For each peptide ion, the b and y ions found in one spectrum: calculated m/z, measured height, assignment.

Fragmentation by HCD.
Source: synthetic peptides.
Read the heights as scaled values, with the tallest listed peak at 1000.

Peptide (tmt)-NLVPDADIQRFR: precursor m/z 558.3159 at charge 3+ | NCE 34
```text
453.25 [1000] y7^2
360.22 [790] y5^2
556.37 [320] b3
457.30 [280] b2
768.45 [180] b5
175.12 [100] y1
344.21 [100] b1
559.29 [90] y9^2
954.51 [70] b7
676.38 [40] b10^2
322.19 [30] y2
417.73 [30] y6^2
608.83 [30] y10^2
749.91 [30] b11^2
303.68 [20] y4^2
665.37 [20] y11^2
1117.57 [20] y9
478.29 [10] y3
606.35 [10] y4
719.43 [10] y5
```

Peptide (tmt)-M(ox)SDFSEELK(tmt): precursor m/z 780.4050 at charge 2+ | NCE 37
```text
376.28 [1000] y1
489.36 [670] y2
981.55 [670] y6
618.40 [400] y3
834.48 [370] y5
1096.57 [360] y7
1183.60 [340] y8
747.45 [280] y4
579.26 [160] b3
377.21 [140] b1
1071.45 [70] b7
942.41 [40] b6
464.24 [30] b2
813.37 [30] b5
```

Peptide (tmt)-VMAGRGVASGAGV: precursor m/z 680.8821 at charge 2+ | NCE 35
```text
1032.53 [1000] y12
329.24 [890] b1
622.34 [760] b12^2
593.83 [620] b11^2
558.31 [490] b10^2
175.11 [480] y2
460.28 [370] b2
901.48 [330] y11
450.77 [180] b7^2
486.29 [180] b8^2
531.32 [170] b3
830.45 [170] y10
529.80 [160] b9^2
118.09 [130] y1
588.34 [130] b4
246.14 [120] y3
971.57 [100] b8
303.17 [90] y4
401.23 [90] b6^2
390.20 [80] y5
461.24 [80] y6
744.44 [60] b5
1115.62 [60] b10
900.53 [50] b7
1058.60 [40] b9
1243.68 [40] b12
```

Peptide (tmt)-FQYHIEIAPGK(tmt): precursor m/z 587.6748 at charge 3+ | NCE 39
```text
530.35 [1000] y3
403.21 [830] b4^2
668.36 [570] b3
524.28 [540] b6^2
601.39 [330] y4
505.30 [270] b2
805.42 [250] b4
459.76 [210] b5^2
433.30 [190] y2
265.68 [160] y3^2
376.28 [160] y1
714.47 [100] y5
843.51 [100] y6
580.82 [60] b7^2
377.24 [50] b1
1047.55 [40] b6
956.60 [30] y7
616.34 [20] b8^2
918.50 [20] b5
```

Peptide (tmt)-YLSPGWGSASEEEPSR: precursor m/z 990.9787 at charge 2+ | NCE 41
```text
393.23 [1000] b1
359.20 [610] y3
506.32 [450] b2
593.35 [350] b3
175.12 [280] y1
488.25 [180] y4
1388.61 [150] y13
617.29 [140] y5
747.42 [120] b5
1048.45 [90] y10
833.36 [50] y7
990.52 [50] b7
991.43 [50] y9
1291.55 [50] y12
1475.64 [50] y14
904.40 [40] y8
933.50 [40] b6
262.15 [30] y2
746.33 [30] y6
1077.56 [30] b8
1234.53 [30] y11
1588.72 [30] y15
1148.59 [10] b9
```

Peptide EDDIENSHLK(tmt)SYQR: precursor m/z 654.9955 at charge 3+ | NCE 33
```text
745.90 [1000] y10^2
681.38 [660] y9^2
624.36 [350] y8^2
580.84 [320] y7^2
512.31 [280] y6^2
360.10 [270] b3
859.95 [210] y12^2
455.77 [190] y5^2
802.44 [180] y11^2
175.12 [140] y1
553.27 [140] y4
917.47 [80] y13^2
245.08 [40] b2
466.24 [40] y3
473.19 [40] b4
705.86 [40] b10^2
303.18 [30] y2
894.93 [30] b13^2
602.23 [20] b5
```